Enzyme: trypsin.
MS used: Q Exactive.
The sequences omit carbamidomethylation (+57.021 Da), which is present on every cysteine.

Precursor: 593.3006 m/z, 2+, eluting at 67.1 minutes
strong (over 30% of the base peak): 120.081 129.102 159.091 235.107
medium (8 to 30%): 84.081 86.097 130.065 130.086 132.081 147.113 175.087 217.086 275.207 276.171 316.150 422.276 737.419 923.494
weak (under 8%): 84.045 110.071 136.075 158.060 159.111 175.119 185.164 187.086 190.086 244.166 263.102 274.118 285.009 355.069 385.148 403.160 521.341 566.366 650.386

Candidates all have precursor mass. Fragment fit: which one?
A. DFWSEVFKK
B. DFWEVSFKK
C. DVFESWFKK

Select A (DFWSEVFKK).

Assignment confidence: near certain, 99%
Ions assigned:
* 147.113 = y1 +K
* 275.207 = y2 +K
* 422.276 = y3 +F
* 521.341 = y4 +V
* 650.386 = y5 +E
* 737.419 = y6 +S
* 923.494 = y7 +W
* 263.102 = b2 +DF
* 129.102 = y1-18
* 130.086 = y1-17
* 235.107 = a2
* 274.118 = internal WS
* 276.171 = internal FK
* 316.150 = internal SEV
* 385.148 = internal WSE-18
* 403.160 = internal WSE
* 84.045 = E-18 immonium
* 84.081 = K-17 immonium
* 120.081 = F immonium
* 159.091 = W immonium